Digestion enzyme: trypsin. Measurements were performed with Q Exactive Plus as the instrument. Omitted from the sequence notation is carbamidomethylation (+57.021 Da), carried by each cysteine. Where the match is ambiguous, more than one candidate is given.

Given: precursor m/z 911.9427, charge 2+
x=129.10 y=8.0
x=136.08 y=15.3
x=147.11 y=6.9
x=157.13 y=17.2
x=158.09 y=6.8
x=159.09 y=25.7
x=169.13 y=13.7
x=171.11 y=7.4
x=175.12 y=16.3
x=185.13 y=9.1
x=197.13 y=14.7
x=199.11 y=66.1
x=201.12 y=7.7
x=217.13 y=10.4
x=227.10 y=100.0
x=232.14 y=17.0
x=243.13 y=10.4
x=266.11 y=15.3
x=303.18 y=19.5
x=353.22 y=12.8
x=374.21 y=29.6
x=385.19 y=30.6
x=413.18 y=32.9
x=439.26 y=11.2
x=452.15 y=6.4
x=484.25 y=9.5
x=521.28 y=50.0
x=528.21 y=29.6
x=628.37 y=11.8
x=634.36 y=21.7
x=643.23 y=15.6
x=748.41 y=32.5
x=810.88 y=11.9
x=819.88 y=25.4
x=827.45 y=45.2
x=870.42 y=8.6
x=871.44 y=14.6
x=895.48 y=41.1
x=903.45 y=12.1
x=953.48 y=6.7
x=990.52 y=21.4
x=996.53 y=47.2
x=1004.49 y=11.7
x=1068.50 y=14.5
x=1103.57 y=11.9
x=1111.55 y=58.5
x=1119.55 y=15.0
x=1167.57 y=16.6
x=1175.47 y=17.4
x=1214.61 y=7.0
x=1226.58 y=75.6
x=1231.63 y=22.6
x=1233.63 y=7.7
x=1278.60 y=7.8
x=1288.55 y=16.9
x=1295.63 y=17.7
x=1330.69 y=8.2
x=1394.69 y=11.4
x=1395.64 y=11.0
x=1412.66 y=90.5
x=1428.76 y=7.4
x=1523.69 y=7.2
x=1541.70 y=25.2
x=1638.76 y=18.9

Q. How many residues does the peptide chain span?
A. The peptide has 16 residues.

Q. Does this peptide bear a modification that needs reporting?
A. No, none.

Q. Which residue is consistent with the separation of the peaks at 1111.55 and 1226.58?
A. The residue matching the gap of 115.03 is aspartate (D), residue mass 115.03.

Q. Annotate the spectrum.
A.
175.12 → y1
232.14 → y2
303.18 → y3
374.21 → y4
521.28 → y5
634.36 → y6
748.41 → y7
895.48 → y8
996.53 → y9
1111.55 → y10
1226.58 → y11
1412.66 → y12
1541.70 → y13
1638.76 → y14
819.88 → y14^2
185.13 → b2
158.09 → y1-17
1395.64 → y12-17
1523.69 → y13-18
810.88 → y14-18^2
157.13 → a2
199.11 → PE-28 internal
227.10 → PE internal
413.18 → PEW internal
528.21 → PEWD internal
643.23 → PEWDD internal
159.09 → immonium W

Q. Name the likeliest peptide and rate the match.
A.
- ALPEWDDTFNIFAAGR	99%

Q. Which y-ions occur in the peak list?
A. y1, y2, y3, y4, y5, y6, y7, y8, y9, y10, y11, y12, y13 and y14.

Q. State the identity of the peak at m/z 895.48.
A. That's y8 at m/z 895.48, in other words the last 8 residues (FNIFAAGR), charge 1+.

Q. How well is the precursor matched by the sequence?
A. The mass error is +1.2 ppm, as the calculated m/z is 911.9416.